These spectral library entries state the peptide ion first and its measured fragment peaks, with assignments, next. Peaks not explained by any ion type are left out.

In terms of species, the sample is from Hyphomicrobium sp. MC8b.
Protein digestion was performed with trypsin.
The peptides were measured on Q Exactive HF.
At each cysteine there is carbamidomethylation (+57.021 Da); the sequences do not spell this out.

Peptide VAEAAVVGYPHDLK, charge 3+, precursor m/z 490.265
928.488;23 <y8>
829.425;30 <y7>
609.334;88 <y5>
591.319;11 <y5-H2O>
512.283;14 <y4>
463.229;20 <int(PHDL)>
442.230;5 <b5>
375.223;20 <y3>
371.191;5 <b4>
366.179;4 <int(HDL)>
353.181;5 <b4-H2O>
350.146;54 <int(PHD)>
343.161;16 <int(AEAA)>
300.157;4 <b3>
272.124;59 <int(AEA)>
260.196;26 <y2>
253.093;20 <int(HD)>
242.150;17 <int(AAV)>
235.119;52 <int(PH)>
207.124;7 <int(PH-CO)>
201.087;61 <int(AE)>
173.092;32 <int(AE-CO)>
171.113;63 <b2>
147.113;17 <y1>
143.118;100 <a2>
143.082;7 <int(AA)>
136.076;47 <imm. Y>
130.086;5 <y1-NH3>
129.102;23 <y1-H2O>
110.072;12 <imm. H>
102.055;13 <imm. E>
Confidence: 0.99